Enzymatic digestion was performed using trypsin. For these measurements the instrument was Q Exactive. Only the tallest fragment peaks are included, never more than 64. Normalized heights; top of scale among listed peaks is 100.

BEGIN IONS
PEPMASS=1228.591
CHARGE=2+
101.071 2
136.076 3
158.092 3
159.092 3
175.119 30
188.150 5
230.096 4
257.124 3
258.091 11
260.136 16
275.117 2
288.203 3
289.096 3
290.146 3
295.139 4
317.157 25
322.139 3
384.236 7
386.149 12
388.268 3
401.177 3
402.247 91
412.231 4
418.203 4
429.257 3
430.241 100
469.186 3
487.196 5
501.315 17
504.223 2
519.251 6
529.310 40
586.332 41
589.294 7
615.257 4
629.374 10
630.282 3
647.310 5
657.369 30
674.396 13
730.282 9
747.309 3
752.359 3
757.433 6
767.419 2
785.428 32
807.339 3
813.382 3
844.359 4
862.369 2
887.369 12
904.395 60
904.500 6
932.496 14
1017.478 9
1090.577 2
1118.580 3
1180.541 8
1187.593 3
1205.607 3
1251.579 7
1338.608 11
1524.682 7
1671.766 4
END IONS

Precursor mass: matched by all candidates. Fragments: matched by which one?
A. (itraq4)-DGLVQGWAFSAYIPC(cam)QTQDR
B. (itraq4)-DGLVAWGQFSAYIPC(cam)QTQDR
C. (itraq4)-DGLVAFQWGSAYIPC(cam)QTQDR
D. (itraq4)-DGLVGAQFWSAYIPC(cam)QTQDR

It's D: (itraq4)-DGLVGAQFWSAYIPC(cam)QTQDR. Tally of matched b and y ions: 18 for A, 17 for B, 17 for C and 23 for D.

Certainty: near certain, 99%
Fragment matches: {"175.119": "y1", "290.146": "y2", "418.203": "y3", "519.251": "y4", "647.310": "y5", "807.339": "y6", "904.395": "y7", "1017.478": "y8", "1180.541": "y9", "1251.579": "y10", "1338.608": "y11", "1524.682": "y12", "1671.766": "y13", "260.136": "b1", "317.157": "b2", "430.241": "b3", "529.310": "b4", "586.332": "b5", "657.369": "b6", "785.428": "b7", "932.496": "b8", "1118.580": "b9", "1205.607": "b10", "158.092": "y1-NH3", "401.177": "y3-NH3", "630.282": "y5-NH3", "887.369": "y7-NH3", "412.231": "b3-H2O", "767.419": "b7-H2O", "1187.593": "b10-H2O", "402.247": "a3", "501.315": "a4", "629.374": "a6", "757.433": "a7", "904.500": "a8", "1090.577": "a9", "230.096": "internal PC(cam)-CO", "257.124": "internal GAQ", "258.091": "internal PC(cam)", "289.096": "internal C(cam)Q", "322.139": "internal SAY", "386.149": "internal PC(cam)Q", "487.196": "internal PC(cam)QT", "615.257": "internal PC(cam)QTQ", "730.282": "internal PC(cam)QTQD", "101.071": "imm. Q", "136.076": "imm. Y", "159.092": "imm. W"}